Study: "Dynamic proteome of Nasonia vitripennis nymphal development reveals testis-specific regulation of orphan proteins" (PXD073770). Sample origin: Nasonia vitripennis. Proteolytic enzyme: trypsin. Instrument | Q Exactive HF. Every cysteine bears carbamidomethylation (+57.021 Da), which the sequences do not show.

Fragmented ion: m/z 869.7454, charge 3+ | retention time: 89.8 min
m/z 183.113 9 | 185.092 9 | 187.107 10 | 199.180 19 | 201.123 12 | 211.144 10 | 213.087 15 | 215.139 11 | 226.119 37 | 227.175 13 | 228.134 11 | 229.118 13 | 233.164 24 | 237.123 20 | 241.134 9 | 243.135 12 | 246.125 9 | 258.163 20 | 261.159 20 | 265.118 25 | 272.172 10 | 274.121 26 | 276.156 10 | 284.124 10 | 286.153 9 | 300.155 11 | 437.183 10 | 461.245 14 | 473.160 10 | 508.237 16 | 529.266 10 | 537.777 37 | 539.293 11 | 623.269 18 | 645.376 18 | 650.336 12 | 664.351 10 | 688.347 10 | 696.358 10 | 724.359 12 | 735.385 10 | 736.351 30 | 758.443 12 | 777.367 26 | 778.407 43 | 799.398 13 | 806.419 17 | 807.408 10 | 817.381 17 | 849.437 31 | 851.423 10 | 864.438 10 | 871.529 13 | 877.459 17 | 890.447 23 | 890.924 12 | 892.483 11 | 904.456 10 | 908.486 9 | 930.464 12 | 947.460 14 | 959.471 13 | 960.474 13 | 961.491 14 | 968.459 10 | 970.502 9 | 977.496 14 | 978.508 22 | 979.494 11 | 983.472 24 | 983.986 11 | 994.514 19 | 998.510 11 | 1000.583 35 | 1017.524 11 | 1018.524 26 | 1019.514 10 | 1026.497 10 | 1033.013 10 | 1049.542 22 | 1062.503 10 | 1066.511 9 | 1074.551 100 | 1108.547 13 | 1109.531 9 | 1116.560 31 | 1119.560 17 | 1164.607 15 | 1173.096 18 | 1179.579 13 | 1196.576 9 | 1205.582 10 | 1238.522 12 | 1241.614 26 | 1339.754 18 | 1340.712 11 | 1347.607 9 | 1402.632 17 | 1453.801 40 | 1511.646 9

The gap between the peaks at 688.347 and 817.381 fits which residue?
Observed 129.034, residue mass 129.043, matched to glutamate (E).

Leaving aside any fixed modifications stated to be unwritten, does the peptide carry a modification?
No modification to report.

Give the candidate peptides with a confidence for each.
WGMSLIEIADGNDMPQILDTMEK [near certain]

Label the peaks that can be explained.
276.156 y2, 508.237 y4, 623.269 y5, 736.351 y6, 849.437 y7, 977.496 y8, 1074.551 y9, 537.777 y9^2, 1205.582 y10, 688.347 b6, 817.381 b7, 930.464 b8, 1116.560 b10, 1402.632 b13, 959.471 y8-H2O, 960.474 y8-NH3, 529.266 y9-NH3^2, 1108.547 y20-NH3^2, 300.155 internal IAD

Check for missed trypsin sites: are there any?
None were missed.